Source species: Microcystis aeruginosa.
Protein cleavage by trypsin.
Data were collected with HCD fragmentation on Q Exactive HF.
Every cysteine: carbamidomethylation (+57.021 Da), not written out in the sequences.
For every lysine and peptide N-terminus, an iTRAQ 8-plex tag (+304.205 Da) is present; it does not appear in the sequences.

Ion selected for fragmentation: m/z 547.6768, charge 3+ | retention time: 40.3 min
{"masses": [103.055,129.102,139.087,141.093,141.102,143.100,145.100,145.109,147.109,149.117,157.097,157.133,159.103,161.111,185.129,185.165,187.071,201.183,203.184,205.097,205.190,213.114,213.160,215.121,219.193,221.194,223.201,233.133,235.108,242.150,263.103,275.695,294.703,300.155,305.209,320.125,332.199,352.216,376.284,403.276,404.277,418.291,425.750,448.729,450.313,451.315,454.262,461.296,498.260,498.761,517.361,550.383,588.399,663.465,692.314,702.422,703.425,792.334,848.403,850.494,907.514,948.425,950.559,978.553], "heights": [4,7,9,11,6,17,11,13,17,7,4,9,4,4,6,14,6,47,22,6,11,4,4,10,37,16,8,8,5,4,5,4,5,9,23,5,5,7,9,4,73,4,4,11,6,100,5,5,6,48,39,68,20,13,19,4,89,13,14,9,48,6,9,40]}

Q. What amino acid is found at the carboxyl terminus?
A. K (lysine).

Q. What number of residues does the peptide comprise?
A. The peptide is 10 residues long.

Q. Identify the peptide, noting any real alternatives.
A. VLADFGAIVK [high, 99%]

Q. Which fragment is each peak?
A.
y1 451.315
b4 703.425
b1 404.277
y2 550.383
b6 907.514
b7 978.553
b2 517.361
whole tag 305.209
b3 588.399
internal IV-CO 185.165
y3 663.465
a1 376.284
b5 850.494
internal LA-CO 157.133
a7 950.559
internal LAD 300.155
internal FG 205.097
internal AD 187.071
internal LA 185.129
internal DF 263.103
internal DF-CO 235.108
internal DFG 320.125
y2++ 275.695
internal GAI 242.150
internal IV 213.160

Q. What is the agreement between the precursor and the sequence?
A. The expected m/z is 547.6780, making the error -2.2 ppm.

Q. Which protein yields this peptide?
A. Glycine--tRNA ligase beta subunit (glyS, B0JVW9), residues 700 to 709.